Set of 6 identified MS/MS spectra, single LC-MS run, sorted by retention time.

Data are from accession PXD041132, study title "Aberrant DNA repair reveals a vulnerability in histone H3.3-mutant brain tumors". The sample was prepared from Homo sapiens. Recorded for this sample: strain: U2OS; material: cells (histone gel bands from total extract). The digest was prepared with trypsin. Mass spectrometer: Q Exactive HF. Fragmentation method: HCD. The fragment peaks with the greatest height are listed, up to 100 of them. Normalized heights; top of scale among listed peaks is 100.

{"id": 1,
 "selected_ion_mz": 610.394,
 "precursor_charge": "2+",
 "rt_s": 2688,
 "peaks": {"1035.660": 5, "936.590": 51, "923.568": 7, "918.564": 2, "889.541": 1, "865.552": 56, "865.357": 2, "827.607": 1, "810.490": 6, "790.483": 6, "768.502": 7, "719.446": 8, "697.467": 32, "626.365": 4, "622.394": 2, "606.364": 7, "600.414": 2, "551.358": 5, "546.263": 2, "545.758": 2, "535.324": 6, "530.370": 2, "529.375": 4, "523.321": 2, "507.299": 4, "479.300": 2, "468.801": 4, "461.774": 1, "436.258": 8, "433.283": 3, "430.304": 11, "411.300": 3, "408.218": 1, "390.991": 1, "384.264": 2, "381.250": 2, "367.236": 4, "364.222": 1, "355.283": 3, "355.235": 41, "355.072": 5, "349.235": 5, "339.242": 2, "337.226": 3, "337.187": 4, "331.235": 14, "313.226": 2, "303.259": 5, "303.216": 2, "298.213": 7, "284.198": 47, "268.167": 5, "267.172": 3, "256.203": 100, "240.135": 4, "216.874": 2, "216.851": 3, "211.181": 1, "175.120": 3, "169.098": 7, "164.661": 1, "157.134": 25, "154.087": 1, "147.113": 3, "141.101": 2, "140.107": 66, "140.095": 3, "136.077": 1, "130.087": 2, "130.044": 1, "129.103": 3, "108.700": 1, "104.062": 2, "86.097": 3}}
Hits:
  K(prop)VAPAPAVVK(prop)K 90%
Labelled peaks:
m/z 256.203: a2
m/z 865.552: y8
m/z 936.590: y9
m/z 284.198: b2
m/z 355.235: b3
m/z 697.467: y6
m/z 157.134: a1
m/z 331.235: y2
m/z 430.304: y3
m/z 436.258: int. PAPAV
m/z 768.502: y7
m/z 169.098: int. AP
m/z 790.483: b8
m/z 535.324: int. PAPAVV
m/z 349.235: y6 2+
m/z 1035.660: y10
m/z 551.358: int. PAVVK(prop)
m/z 268.167: int. VAP
m/z 337.187: int. APAP
m/z 529.375: y4
m/z 367.236: int. PAVV
m/z 240.135: int. APA
m/z 468.801: y9 2+
m/z 433.283: y8 2+
m/z 337.226: b3-H2O
m/z 267.172: b2-NH3
m/z 129.103: y1-H2O
m/z 147.113: y1
m/z 523.321: b5
m/z 141.101: int. AP-CO
m/z 130.087: y1-NH3
m/z 600.414: y5
m/z 313.226: y2-H2O

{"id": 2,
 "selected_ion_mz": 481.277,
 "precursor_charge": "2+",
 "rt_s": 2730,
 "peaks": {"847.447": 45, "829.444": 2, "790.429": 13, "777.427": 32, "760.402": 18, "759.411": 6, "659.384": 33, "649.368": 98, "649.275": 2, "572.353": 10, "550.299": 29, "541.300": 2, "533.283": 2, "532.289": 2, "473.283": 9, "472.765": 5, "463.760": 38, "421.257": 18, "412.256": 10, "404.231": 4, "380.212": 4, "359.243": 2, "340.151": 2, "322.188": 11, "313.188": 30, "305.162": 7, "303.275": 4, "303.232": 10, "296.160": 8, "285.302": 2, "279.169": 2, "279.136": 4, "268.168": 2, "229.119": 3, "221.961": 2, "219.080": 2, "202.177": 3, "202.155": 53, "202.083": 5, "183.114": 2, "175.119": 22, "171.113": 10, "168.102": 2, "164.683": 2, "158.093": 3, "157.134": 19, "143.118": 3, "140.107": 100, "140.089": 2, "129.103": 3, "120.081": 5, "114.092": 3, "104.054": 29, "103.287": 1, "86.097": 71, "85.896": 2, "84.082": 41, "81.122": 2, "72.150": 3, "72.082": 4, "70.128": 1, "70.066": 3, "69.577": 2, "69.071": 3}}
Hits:
  K(prop)QVEVFR 85%
Labelled peaks:
m/z 649.368: y5
m/z 777.427: y6
m/z 313.188: b2
m/z 550.299: y4
m/z 175.119: y1
m/z 157.134: a1
m/z 760.402: y6-NH3
m/z 421.257: y3
m/z 322.188: y2
m/z 412.256: b3
m/z 296.160: b2-NH3
m/z 305.162: y2-NH3
m/z 759.411: y6-H2O
m/z 120.081: immonium F
m/z 472.765: prec-NH3 2+
m/z 380.212: y6-H2O 2+
m/z 72.082: immonium V
m/z 404.231: y3-NH3
m/z 158.093: y1-NH3
m/z 532.289: y4-H2O
m/z 541.300: b4

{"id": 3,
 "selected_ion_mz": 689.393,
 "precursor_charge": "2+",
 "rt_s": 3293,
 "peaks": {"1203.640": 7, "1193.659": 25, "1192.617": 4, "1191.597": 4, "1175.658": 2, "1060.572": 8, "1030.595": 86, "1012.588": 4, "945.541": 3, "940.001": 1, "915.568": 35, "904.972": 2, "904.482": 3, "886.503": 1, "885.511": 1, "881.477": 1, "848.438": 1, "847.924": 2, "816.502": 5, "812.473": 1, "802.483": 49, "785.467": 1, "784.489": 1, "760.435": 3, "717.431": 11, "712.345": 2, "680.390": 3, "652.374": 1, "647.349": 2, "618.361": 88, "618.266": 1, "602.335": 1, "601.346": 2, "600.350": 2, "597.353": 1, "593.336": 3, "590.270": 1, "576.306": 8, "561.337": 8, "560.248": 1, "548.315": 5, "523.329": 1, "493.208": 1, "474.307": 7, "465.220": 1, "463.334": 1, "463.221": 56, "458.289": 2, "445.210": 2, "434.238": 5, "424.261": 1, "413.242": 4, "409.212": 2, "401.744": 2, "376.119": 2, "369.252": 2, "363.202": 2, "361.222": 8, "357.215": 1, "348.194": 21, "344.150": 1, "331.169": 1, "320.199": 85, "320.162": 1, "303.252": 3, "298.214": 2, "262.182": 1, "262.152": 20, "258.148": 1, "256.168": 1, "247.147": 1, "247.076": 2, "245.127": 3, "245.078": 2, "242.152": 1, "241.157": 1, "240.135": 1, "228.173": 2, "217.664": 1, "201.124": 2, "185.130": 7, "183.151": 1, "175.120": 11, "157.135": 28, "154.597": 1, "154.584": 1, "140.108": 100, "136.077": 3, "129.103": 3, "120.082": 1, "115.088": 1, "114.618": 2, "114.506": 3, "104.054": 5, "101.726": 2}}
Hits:
  K(prop)YDLK(prop)GSLVSR 90%
Labelled peaks:
m/z 618.361: y6
m/z 1030.595: y9
m/z 320.199: a2
m/z 463.221: b3
m/z 802.483: y7
m/z 915.568: y8
m/z 157.135: a1
m/z 1193.659: y10
m/z 348.194: b2
m/z 262.152: y2
m/z 175.120: y1
m/z 576.306: b4
m/z 561.337: y5
m/z 361.222: y3
m/z 474.307: y4
m/z 548.315: a4
m/z 1012.588: y9-H2O
m/z 413.242: int. DLK(prop)
m/z 136.077: immonium Y
m/z 680.390: prec-H2O 2+
m/z 760.435: b5
m/z 904.482: b7
m/z 245.127: y2-NH3
m/z 593.336: b10-H2O 2+
m/z 298.214: int. LK(prop)
m/z 458.289: y8 2+
m/z 201.124: int. SL
m/z 600.350: y6-H2O
m/z 445.210: b3-H2O
m/z 1175.658: y10-H2O
m/z 401.744: y7 2+
m/z 240.135: int. GSL-H2O
m/z 357.215: int. GSLV
m/z 258.148: int. GSL
m/z 242.152: int. K(prop)G
m/z 602.335: b10 2+
m/z 331.169: b2-NH3

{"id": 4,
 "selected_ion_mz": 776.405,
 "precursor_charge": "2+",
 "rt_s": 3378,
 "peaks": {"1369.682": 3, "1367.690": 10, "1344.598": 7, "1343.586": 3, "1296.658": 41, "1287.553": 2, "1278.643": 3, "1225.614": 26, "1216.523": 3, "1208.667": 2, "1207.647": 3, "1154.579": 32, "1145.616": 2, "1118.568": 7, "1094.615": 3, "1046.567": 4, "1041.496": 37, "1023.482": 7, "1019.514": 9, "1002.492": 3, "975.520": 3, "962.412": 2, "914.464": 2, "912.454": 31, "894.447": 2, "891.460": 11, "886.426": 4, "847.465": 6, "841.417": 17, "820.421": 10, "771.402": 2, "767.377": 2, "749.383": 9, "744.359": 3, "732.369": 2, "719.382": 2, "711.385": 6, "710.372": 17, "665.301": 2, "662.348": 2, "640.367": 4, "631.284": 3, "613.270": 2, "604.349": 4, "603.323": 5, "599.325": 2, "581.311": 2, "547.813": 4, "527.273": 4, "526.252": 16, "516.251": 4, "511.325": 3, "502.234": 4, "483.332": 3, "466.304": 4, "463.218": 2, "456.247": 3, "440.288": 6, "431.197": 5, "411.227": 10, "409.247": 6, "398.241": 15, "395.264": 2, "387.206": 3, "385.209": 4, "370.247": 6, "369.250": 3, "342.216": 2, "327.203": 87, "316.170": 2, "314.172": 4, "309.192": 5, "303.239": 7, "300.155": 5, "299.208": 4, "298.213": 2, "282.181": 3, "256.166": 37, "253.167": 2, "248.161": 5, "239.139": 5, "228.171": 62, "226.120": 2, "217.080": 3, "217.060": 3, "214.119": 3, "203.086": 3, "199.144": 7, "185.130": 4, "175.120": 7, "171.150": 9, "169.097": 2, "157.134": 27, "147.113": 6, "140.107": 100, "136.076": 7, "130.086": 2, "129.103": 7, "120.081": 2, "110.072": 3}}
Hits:
  K(prop)AAALEAMK(prop)DYTK 90%
Labelled peaks:
m/z 327.203: b3
m/z 228.171: a2
m/z 1296.658: y11
m/z 256.166: b2
m/z 1041.496: y8
m/z 1154.579: y9
m/z 912.454: y7
m/z 157.134: a1
m/z 1225.614: y10
m/z 710.372: y5
m/z 841.417: y6
m/z 526.252: y4
m/z 398.241: b4
m/z 411.227: y3
m/z 1367.690: y12
m/z 129.103: y1-H2O
m/z 136.076: immonium Y
m/z 1023.482: y8-H2O
m/z 147.113: y1
m/z 370.247: a4
m/z 248.161: y2
m/z 431.197: int. MK(prop)D
m/z 309.192: b3-H2O
m/z 239.139: b2-NH3
m/z 300.155: int. K(prop)D
m/z 502.234: int. AMK(prop)D
m/z 385.209: int. AALE
m/z 185.130: int. AL
m/z 640.367: b6
m/z 314.172: int. ALE
m/z 516.251: int. EAMK(prop)
m/z 299.208: a3
m/z 214.119: int. AAA
m/z 511.325: b5
m/z 203.086: int. AM
m/z 483.332: a5
m/z 387.206: int. AMK(prop)
m/z 1278.643: y11-H2O
m/z 894.447: y7-H2O
m/z 463.218: int. K(prop)DY
m/z 316.170: int. MK(prop)
m/z 130.086: y1-NH3

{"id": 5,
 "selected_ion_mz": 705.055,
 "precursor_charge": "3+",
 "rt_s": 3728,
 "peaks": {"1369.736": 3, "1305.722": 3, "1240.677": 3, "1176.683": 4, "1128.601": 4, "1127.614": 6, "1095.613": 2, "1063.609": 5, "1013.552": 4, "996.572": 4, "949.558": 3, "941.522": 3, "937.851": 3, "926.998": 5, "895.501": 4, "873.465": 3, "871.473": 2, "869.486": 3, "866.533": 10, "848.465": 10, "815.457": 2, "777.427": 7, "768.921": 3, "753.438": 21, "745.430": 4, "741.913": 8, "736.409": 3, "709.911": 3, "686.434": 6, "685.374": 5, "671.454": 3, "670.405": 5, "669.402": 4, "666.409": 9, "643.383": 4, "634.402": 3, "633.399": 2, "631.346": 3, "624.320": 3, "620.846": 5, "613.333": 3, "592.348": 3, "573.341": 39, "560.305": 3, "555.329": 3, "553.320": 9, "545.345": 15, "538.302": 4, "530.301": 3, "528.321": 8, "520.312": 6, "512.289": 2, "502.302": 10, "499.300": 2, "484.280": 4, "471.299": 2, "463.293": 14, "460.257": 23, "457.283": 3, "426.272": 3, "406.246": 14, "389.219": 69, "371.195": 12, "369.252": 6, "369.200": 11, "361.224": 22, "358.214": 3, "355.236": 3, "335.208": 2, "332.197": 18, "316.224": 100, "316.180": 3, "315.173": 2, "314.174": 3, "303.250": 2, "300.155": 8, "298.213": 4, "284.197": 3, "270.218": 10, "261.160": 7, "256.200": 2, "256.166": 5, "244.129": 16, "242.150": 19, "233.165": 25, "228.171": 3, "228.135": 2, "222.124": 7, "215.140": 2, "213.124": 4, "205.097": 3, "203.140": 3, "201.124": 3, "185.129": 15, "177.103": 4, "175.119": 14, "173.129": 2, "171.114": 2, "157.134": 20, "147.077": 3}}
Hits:
  FLDK(prop)ALELNM(ox)LSLK(prop)GHR 90%
Labelled peaks:
m/z 233.165: a2
m/z 753.438: y6
m/z 175.119: y1
m/z 371.195: int. DK(prop)A
m/z 369.200: y3
m/z 866.533: y7
m/z 666.409: y5
m/z 553.320: y4
m/z 741.913: y12 2+
m/z 777.427: y13 2+
m/z 261.160: b2
m/z 1127.614: y9
m/z 369.252: int. K(prop)AL
m/z 926.998: y15 2+
m/z 1063.609: y9-CH4SO
m/z 685.374: y11 2+
m/z 620.846: y10 2+
m/z 745.430: y13-CH4SO 2+
m/z 1013.552: y8
m/z 1176.683: y10-CH4SO
m/z 484.280: int. LDK(prop)A
m/z 1369.736: y11
m/z 768.921: y13-NH3 2+
m/z 949.558: y8-CH4SO
m/z 613.333: b5-H2O
m/z 560.305: b4
m/z 355.236: int. LK(prop)G
m/z 624.320: b10 2+
m/z 869.486: y14 2+
m/z 1305.722: y11-CH4SO
m/z 873.465: b7
m/z 631.346: b5
m/z 709.911: y12-CH4SO 2+
m/z 314.174: int. ALE
m/z 316.180: b5 2+
m/z 1240.677: y10
m/z 736.409: y6-NH3

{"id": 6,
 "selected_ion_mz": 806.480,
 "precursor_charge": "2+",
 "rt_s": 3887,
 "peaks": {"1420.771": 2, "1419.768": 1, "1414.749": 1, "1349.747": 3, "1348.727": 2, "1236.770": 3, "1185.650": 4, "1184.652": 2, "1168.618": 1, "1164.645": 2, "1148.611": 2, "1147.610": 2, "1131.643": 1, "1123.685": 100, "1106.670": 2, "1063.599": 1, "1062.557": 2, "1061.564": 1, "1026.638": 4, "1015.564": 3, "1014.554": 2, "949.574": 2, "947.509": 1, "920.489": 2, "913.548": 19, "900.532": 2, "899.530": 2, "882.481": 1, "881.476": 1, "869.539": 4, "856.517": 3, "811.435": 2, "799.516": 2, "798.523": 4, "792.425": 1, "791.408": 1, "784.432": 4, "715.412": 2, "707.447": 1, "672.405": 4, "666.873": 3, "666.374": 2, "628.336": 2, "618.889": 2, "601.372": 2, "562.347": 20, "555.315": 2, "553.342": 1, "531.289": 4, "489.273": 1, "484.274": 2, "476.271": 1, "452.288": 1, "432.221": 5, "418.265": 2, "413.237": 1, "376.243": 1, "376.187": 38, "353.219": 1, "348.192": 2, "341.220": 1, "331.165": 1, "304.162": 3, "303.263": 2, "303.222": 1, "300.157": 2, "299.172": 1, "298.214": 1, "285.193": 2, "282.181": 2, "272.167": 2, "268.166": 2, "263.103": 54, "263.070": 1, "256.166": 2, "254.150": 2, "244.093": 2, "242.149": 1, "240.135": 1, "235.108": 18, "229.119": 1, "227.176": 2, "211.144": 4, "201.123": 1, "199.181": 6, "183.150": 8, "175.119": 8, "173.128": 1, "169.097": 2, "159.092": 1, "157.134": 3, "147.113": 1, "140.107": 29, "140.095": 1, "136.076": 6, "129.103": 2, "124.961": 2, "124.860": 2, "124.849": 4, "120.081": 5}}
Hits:
  DFLIPIGK(prop)AK(prop)IER 90%
Labelled peaks:
m/z 1123.685: y9
m/z 263.103: b2
m/z 376.187: b3
m/z 562.347: y9 2+
m/z 913.548: y7
m/z 235.108: a2
m/z 183.150: int. IP-CO
m/z 175.119: y1
m/z 199.181: int. LI-CO
m/z 120.081: immonium F
m/z 672.405: y5
m/z 211.144: int. IP
m/z 1026.638: y8
m/z 1236.770: y10
m/z 304.162: y2
m/z 256.166: int. K(prop)A
m/z 618.889: y10 2+
m/z 348.192: a3
m/z 227.176: int. LI
m/z 268.166: int. PIG
m/z 601.372: y4
m/z 489.273: b4
m/z 553.342: y9-H2O 2+
m/z 452.288: int. PIGK(prop)
m/z 298.214: int. K(prop)I
m/z 707.447: int. PIGK(prop)AK(prop)
m/z 242.149: int. GK(prop)